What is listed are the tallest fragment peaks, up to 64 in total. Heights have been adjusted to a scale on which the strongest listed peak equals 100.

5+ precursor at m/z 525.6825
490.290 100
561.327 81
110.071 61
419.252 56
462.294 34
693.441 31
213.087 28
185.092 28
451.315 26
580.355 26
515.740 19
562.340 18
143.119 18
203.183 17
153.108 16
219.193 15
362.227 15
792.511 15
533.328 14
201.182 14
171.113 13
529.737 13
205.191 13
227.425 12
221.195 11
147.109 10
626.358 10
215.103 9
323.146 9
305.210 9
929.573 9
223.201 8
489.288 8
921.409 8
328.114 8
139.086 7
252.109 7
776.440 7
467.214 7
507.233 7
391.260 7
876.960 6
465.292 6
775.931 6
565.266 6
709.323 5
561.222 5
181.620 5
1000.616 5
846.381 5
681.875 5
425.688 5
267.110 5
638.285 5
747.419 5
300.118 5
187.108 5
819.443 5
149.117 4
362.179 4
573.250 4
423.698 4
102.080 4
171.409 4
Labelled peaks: y1 +K(+304.21) at 451.315 | y2 +E at 580.355 | y3 +L at 693.441 | y4 +V at 792.511 | y5 +H at 929.573 | y5(2+) at 465.292 | y6 +A at 1000.616 | y8(2+) +HN at 626.358 | y10(2+) +LE at 747.419 | y11(2+) +G at 775.931 | y12(2+) +S at 819.443 | y13(2+) +D at 876.960 | b1 +(+304.21)-G at 362.227 | b2 +G at 419.252 | b3 +A at 490.290 | b4 +A at 561.327 | y2-H2O at 562.340 | y9-H2O(2+) at 681.875 | a2 at 391.260 | a3 at 462.294 | internal AV at 171.113 | internal DP-CO at 185.092 | internal VD-CO at 187.108 | internal DP at 213.087 | internal VD at 215.103 | internal HN at 252.109 | internal PDS at 300.118 | internal HNA at 323.146 | internal DPD at 328.114 | imm H at 110.071 | cleaved tag at 305.210
Best match: (+304.21)-GGAAVDPDSGLEHNAHVLEK(+304.21)
Confidence: 99%
Competing matches: n/a
PTMs: an iTRAQ 8-plex tag on the N-terminus and an iTRAQ 8-plex tag on K20
Explained intensity: 69%
Cleavages seen: 15 of 19
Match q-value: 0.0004
Stretches of unproven order: V5-P7, L11-E12, H13-N14

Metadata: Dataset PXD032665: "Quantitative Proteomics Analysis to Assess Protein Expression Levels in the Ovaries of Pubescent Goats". Sample organism: Capra hircus. Sample conditions: strain: Anhui white goat; material: ovary; itraq mix: prepubertal and pubertal ovaries. Digestion enzyme: trypsin. For these measurements the instrument was Q Exactive HF.